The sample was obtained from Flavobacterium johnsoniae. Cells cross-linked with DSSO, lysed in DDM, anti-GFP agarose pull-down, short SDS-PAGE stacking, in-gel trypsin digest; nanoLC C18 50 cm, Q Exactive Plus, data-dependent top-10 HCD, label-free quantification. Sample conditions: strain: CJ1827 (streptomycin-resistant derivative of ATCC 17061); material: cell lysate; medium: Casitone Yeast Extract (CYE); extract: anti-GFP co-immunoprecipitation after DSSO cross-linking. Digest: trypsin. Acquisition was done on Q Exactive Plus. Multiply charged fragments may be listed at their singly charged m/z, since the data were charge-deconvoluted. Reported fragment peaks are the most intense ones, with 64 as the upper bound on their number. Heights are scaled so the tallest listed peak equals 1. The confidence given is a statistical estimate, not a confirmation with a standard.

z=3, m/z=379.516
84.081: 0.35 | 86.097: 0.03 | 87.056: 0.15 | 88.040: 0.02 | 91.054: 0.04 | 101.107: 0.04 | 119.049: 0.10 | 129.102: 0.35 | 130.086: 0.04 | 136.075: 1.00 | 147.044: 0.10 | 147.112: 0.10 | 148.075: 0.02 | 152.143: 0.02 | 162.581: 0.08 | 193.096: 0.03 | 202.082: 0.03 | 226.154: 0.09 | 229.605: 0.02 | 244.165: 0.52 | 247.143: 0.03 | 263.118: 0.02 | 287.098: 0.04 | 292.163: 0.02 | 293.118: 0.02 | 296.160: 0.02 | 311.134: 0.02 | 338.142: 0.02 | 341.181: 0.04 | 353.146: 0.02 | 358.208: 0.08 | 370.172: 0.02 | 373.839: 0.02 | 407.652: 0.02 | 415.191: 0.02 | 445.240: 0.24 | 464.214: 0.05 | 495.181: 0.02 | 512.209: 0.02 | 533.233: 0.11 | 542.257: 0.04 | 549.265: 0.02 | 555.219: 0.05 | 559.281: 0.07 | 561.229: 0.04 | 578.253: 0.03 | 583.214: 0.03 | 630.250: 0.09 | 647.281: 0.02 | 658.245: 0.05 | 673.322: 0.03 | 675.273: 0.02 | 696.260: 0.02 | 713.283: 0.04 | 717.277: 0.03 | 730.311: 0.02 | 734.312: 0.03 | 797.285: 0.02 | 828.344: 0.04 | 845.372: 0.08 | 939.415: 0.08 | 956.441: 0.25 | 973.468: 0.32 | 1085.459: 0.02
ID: YKD[Carbamidomethyl]NNSNPK
Reliability: 90%
Modified residues: carbamidomethylation on D3 | Chemical formula: C47H73N15O18 | Monoisotopic mass: 1135.5258 Da | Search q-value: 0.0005 | Protein's organism: Flavobacterium johnsoniae
Ions assigned: 84.081 [Imm-K-NH3], 87.056 [Imm-N], 101.107 [Imm-K], 129.102 [y1-H2O], 130.086 [y1-NH3], 136.075 [Imm-Y], 147.112 [y1], 202.082 [internal NS], 226.154 [y2-H2O], 244.165 [y2], 287.098 [internal D[Carbamidomethyl]N], 292.163 [b2], 338.142 [b5-NH3^2+], 341.181 [y3-NH3], 358.208 [y3], 373.839 [precursor-NH3^3+], 415.191 [internal KD[Carbamidomethyl]N], 445.240 [y4], 464.214 [b3], 542.257 [y5-NH3], 559.281 [y5], 561.229 [b4-NH3], 578.253 [b4], 673.322 [y6], 675.273 [b5-NH3], 828.344 [y7-NH3], 845.372 [y7], 956.441 [y8-NH3], 973.468 [y8]